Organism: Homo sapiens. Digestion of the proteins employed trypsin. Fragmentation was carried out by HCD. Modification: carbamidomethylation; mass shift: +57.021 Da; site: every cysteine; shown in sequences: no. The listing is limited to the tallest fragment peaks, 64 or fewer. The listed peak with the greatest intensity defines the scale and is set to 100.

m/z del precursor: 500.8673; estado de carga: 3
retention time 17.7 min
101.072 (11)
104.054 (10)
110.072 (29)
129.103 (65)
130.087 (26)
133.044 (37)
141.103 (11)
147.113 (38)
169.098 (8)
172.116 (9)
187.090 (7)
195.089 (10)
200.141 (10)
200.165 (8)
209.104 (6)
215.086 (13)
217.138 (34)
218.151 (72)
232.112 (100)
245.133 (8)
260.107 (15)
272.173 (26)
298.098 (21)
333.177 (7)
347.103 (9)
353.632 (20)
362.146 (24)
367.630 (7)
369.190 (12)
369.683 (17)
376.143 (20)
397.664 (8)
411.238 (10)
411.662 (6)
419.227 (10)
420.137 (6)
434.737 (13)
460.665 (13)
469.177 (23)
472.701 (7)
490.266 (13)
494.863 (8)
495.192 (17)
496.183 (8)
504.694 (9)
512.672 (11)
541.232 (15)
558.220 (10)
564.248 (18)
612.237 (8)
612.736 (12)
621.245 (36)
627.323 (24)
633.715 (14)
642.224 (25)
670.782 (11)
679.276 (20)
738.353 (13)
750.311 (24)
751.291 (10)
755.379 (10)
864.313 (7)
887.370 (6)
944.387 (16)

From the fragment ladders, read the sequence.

A precursor at m/z 500.8673 with charge 3+ means a neutral mass of 1499.580 Da.

y fragments, read from the C-terminus, starting with one water and one proton (19.018):
y1 147.113: +128.095 = K
y2 218.151: +71.038 = A
y3 333.177: +115.026 = D
y5 564.248: +231.071 = perhaps A + C(+57.02) (order unknown)
y6 679.276: +115.028 = D
y7 750.311: +71.035 = A
y8 887.370: +137.059 = H
y9 944.387: +57.017 = G
Between the last y ion and the whole peptide (MH+): 556.20 = residues not identified by this step

The b series goes from the N-terminus, and its starting value is a proton (1.007):
b2 260.107: +259.100 = perhaps C(+57.02) + V, or M + Q (order unknown)
b3 420.137: +160.030 = C(+57.02)

Between the cleavages of b 420.137 and y 944.387, by the precursor mass: 137.07 = H

Combined: (259.100 Da)CHGHAD(231.071 Da)DAK. These steps give only the mass of each gap.

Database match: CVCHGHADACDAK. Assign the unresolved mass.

259.100: C(+57.02)V, 259.099 by calculation
231.071: AC(+57.02), 231.068 by calculation
The peptide's calculated mass is 1499.570 Da.

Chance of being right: 99%
What each peak is: 110.072 (imm H), 129.103 (y1-H2O), 130.087 (y1-NH3), 133.044 (a1), 147.113 (y1), 195.089 (int HG), 200.141 (y2-H2O), 209.104 (int HA), 218.151 (y2), 232.112 (a2), 260.107 (b2), 298.098 (int CH), 333.177 (y3), 347.103 (int DAC), 376.143 (b6^2), 411.662 (b7^2), 420.137 (b3), 469.177 (b8^2), 472.701 (y9^2), 494.863 (prec-H2O^3), 495.192 (prec-NH3^3), 504.694 (b9^2), 541.232 (y10^2), 564.248 (y5), 612.237 (y11-H2O^2), 612.736 (y11-NH3^2), 621.245 (y11^2), 642.224 (b11^2), 670.782 (y12^2), 679.276 (y6), 750.311 (y7), 887.370 (y8), 944.387 (y9)